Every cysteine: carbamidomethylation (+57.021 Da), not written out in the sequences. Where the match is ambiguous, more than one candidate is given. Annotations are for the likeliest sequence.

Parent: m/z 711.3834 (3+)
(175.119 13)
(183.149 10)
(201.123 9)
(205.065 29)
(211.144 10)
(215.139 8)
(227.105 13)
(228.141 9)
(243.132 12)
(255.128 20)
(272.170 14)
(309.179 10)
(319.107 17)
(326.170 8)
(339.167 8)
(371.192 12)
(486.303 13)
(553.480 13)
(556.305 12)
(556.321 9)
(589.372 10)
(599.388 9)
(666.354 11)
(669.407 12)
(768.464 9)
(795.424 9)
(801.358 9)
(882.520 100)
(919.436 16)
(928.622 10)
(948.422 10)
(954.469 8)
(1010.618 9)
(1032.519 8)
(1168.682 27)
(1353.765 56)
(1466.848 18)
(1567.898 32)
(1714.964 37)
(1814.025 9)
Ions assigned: 175.119 y1, 272.170 y2, 486.303 y4, 599.388 y5, 882.520 y7, 1010.618 y8, 1168.682 y10, 1353.765 y12, 1466.848 y13, 1567.898 y14, 1714.964 y15, 1814.025 y16, 205.065 b2, 319.107 b3, 183.149 internal LP-CO, 211.144 internal LP, 215.139 internal TI
Likeliest peptide: M(ox)GNVFTIGQGTKPWITLPR
How sure: confident
Modified residues: oxidation on M1 | Molecular formula: C97H154N26O26S | Error: +1.7 ppm | Matched intensity: 62% | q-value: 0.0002 | Residues the ladder does not order: M1-G2, G8-Q9, G10-T11, P13-W14, T16-L17

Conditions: Conditions of this sample: organism: Physcomitrella patens. The protease used was trypsin. Instrument of acquisition: Q Exactive.